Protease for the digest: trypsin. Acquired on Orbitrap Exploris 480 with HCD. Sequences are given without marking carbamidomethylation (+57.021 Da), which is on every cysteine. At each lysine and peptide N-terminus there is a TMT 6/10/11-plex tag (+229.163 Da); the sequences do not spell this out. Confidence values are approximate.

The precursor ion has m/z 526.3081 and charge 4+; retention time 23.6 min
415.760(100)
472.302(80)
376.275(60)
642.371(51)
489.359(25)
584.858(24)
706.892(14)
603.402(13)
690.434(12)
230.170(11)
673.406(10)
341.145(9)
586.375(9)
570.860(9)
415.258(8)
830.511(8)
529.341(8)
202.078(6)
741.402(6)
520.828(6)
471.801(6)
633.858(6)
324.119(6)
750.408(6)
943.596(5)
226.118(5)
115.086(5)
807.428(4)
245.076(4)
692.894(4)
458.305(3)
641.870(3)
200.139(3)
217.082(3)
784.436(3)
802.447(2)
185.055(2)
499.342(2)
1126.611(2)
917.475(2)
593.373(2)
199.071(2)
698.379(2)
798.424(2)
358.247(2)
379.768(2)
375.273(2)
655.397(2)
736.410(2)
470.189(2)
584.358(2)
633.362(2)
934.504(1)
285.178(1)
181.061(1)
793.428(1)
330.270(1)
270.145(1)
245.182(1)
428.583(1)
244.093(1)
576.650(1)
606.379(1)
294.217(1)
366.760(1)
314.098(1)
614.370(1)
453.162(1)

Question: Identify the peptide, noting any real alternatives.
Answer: KQDLPQDESNLK
Confidence: confident

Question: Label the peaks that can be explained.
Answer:
ion	m/z
int ES-H2O	199.071
int ES	217.082
int PQ	226.118
cleaved tag	230.170
int QD	244.093
int DE	245.076
y2^2+	245.182
b1^2+	294.217
int PQD	341.145
b2^2+	358.247
y1	376.275
b3^2+	415.760
int PQDE	470.189
b4^2+	472.302
y2	489.359
b5^2+	520.828
b6^2+	584.858
y3-NH3	586.375
y3	603.402
b7-H2O^2+	633.362
b7-NH3^2+	633.858
b7^2+	642.371
y4-NH3	673.406
y4	690.434
b8-NH3^2+	698.379
b8^2+	706.892
b9-H2O^2+	741.402
b9^2+	750.408
b10-H2O^2+	798.424
y5-NH3	802.447
b10^2+	807.428
b3	830.511
y6-NH3	917.475
y6	934.504
b4	943.596